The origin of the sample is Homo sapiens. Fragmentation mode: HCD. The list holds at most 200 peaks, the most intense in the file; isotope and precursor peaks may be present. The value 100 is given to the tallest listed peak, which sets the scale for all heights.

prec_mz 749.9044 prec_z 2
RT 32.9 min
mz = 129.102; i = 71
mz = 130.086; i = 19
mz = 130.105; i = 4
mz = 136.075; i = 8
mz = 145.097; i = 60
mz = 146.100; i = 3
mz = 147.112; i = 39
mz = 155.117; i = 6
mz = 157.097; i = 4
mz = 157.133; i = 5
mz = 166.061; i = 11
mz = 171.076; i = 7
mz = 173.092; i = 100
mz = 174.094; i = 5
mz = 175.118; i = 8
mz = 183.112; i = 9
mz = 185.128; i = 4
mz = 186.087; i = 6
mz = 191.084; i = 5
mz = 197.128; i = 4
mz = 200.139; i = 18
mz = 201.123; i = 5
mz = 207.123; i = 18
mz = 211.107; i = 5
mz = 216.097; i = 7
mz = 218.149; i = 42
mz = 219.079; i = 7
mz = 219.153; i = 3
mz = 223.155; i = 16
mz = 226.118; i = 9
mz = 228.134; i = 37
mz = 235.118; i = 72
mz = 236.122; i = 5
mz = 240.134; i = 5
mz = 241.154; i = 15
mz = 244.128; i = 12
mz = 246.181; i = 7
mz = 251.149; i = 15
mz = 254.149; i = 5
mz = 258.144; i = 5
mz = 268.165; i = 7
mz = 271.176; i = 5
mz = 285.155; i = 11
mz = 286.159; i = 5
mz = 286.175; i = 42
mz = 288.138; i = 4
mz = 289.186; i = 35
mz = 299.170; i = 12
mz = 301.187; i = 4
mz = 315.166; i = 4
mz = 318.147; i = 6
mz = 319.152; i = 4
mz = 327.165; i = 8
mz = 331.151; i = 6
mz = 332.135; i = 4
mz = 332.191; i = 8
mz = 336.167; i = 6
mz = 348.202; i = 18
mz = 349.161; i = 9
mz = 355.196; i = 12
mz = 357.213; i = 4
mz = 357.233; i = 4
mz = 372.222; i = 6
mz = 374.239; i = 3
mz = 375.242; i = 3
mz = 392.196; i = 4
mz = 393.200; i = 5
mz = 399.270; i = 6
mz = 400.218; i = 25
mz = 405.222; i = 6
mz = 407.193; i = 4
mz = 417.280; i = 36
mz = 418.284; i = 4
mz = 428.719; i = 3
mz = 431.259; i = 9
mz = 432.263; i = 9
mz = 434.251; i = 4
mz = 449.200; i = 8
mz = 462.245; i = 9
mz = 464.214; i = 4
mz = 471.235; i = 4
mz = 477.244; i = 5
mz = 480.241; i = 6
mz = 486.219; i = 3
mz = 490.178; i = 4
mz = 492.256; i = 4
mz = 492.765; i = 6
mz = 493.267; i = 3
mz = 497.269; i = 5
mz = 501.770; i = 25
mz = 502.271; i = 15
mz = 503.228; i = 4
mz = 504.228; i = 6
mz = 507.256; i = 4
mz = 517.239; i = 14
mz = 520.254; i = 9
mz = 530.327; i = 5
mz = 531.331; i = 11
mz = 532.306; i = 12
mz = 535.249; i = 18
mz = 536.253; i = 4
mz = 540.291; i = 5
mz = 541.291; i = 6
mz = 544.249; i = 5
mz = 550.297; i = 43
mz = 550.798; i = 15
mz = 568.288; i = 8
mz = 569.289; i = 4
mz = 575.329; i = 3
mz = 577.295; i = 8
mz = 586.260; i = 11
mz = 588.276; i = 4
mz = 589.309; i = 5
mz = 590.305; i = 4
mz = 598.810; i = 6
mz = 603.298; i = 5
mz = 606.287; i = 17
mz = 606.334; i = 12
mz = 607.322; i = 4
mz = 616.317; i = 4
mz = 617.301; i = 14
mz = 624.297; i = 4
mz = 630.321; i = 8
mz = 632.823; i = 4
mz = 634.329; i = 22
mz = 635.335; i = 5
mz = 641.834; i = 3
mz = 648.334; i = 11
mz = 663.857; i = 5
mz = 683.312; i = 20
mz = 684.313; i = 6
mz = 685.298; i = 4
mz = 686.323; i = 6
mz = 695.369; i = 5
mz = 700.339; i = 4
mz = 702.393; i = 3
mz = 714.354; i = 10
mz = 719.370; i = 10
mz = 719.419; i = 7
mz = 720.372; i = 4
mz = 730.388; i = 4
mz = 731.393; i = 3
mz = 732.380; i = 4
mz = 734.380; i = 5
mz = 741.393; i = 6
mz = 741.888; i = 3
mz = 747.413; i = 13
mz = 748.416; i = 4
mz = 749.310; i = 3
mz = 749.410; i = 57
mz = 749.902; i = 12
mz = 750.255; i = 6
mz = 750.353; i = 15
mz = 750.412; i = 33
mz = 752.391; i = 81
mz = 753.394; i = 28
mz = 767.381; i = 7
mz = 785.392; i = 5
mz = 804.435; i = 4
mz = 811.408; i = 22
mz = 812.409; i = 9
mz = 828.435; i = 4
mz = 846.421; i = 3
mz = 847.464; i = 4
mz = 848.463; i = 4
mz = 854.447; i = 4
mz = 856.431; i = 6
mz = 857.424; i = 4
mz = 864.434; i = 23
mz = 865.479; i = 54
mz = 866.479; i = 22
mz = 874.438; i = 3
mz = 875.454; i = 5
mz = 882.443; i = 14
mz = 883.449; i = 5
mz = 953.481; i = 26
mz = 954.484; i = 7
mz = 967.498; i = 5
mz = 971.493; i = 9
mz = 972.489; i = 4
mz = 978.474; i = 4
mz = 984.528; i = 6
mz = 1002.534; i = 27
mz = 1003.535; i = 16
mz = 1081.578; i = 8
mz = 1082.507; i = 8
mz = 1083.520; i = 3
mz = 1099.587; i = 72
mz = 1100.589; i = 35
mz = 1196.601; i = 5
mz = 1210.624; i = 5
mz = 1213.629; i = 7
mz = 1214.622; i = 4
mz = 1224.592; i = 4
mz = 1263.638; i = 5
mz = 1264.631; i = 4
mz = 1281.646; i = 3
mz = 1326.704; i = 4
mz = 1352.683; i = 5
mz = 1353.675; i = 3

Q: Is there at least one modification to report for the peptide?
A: Modifications to report: none.

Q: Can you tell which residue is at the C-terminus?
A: It is lysine (K).

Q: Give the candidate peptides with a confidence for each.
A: TALNPHIGYDKAAK
Match probability: 99%

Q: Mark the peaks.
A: 129.102 -> y1-18, 130.086 -> y1-17, 130.105 -> y1-18 M+1, 136.075 -> immonium Y, 145.097 -> a2, 146.100 -> a2 M+1, 147.112 -> y1, 157.133 -> int(AL-28), 173.092 -> b2, 174.094 -> b2 M+1, 185.128 -> int(AL), 200.139 -> y2-18, 201.123 -> y2-17, 207.123 -> int(PH-28), 218.149 -> y2, 219.153 -> y2 M+1, 223.155 -> int(HI-28), 228.134 -> int(LN), 235.118 -> int(PH), 236.122 -> int(PH) M+1, 244.128 -> int(DK), 251.149 -> int(HI), 268.165 -> b3-18, 271.176 -> y3-18, 286.175 -> b3, 289.186 -> y3, 299.170 -> int(ALN), 315.166 -> int(DKA), 348.202 -> int(PHI), 349.161 -> int(NPH), 372.222 -> a4, 399.270 -> y4-18, 400.218 -> b4, 405.222 -> int(PHIG), 407.193 -> int(YDK), 417.280 -> y4, 418.284 -> y4 M+1, 449.200 -> int(IGYD), 462.245 -> int(LNPH), 464.214 -> int(GYDK), 471.235 -> int(HIGY), 480.241 -> b5-17, 492.765 -> y9-18^2, 493.267 -> y9-18^2 M+1, 497.269 -> b5, 501.770 -> y9^2, 502.271 -> y9^2 M+1, 532.306 -> y5, 541.291 -> y10-18^2, 550.297 -> y10^2, 550.798 -> y10^2 M+1, 568.288 -> int(PHIGY), 569.289 -> int(PHIGY) M+1, 598.810 -> y11-17^2, 606.334 -> a6, 607.322 -> y11^2, 616.317 -> b6-18, 617.301 -> b6-17, 632.823 -> b12-17^2, 634.329 -> b6, 635.335 -> b6 M+1, 663.857 -> y12^2, 683.312 -> int(PHIGYD), 684.313 -> int(PHIGYD) M+1, 695.369 -> y6, 719.419 -> a7, 730.388 -> b7-17, 731.393 -> b7-17 M+1, 734.380 -> y7-18, 741.393 -> p-17^2, 747.413 -> b7, 748.416 -> b7 M+1, 749.902 -> p^2, 752.391 -> y7, 753.394 -> y7 M+1, 804.435 -> b8, 847.464 -> y8-18, 848.463 -> y8-18 M+1, 865.479 -> y8, 866.479 -> y8 M+1, 967.498 -> b9, 984.528 -> y9-18, 1002.534 -> y9, 1003.535 -> y9 M+1, 1081.578 -> y10-18, 1099.587 -> y10, 1100.589 -> y10 M+1, 1196.601 -> y11-17, 1210.624 -> b11, 1213.629 -> y11, 1214.622 -> y11 M+1, 1263.638 -> b12-18, 1264.631 -> b12-18 M+1, 1281.646 -> b12, 1326.704 -> y12, 1352.683 -> b13, 1353.675 -> b13 M+1

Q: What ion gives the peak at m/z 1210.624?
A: m/z 1210.624, ion b11, the first 11 residues (TALNPHIGYDK), charge 1+.